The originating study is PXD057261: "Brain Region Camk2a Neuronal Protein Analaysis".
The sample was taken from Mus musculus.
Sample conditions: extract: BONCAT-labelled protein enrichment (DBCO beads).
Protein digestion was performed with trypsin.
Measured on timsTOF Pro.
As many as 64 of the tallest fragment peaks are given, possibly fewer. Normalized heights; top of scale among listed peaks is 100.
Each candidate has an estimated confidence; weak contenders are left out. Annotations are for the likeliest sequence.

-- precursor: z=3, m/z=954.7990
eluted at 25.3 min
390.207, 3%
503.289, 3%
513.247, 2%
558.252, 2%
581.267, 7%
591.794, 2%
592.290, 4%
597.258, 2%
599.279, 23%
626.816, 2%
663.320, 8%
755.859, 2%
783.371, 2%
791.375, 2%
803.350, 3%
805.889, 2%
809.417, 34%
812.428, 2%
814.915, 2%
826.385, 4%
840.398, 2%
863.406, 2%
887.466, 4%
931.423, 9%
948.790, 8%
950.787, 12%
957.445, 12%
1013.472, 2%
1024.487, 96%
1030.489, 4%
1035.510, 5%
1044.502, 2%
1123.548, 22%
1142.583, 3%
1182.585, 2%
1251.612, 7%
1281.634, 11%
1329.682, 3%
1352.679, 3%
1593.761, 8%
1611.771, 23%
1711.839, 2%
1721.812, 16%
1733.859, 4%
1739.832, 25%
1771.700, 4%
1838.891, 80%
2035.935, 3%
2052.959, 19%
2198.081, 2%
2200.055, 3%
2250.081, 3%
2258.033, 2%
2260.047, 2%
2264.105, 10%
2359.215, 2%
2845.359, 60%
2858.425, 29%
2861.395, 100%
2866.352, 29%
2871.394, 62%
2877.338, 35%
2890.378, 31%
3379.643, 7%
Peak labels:
390.207,y3 +NTR
503.289,y4 +L
663.320,y5 +C(cam)
826.385,y6 +Y
1024.487,y8 +PT
1123.548,y9 +V
1251.612,y10 +Q
1352.679,y11 +T
791.375,y13^2+ +DN
2264.105,y19
599.279,b6
809.417,b8 +PL
1035.510,b10 +PE
1182.585,b11 +F
591.794,b11^2+
1281.634,b12 +V
755.859,b14^2+ +DN
1611.771,b15 +T
1739.832,b16 +Q
1838.891,b17 +V
2200.055,b20 +PTY
2035.935,y17-18
2359.215,y20-18
581.267,b6-18
1593.761,b15-18
1721.812,b16-18
1711.839,a16
948.790,prec-18^3+
Candidate peptides:
  HSSSSLPLPEFVDNTQVPTYC(cam)LNTR (very strong)
Modifications: carbamidomethylation on C21; Formula: C124H192N34O42S; Error: +3.4 ppm; Intensity explained: 47%; Backbone bonds with an ion: 13 of 24; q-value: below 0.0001; Protein: TBC1 domain family member 24 (Tbc1d24, Q3UUG6); Protein positions: 85-109; Precursor neutral mass: 2861.375 Da; Residues whose order the peaks leave open: H1-L6, P7-L8, P9-E10, D13-N14, P18-T19, N23-R25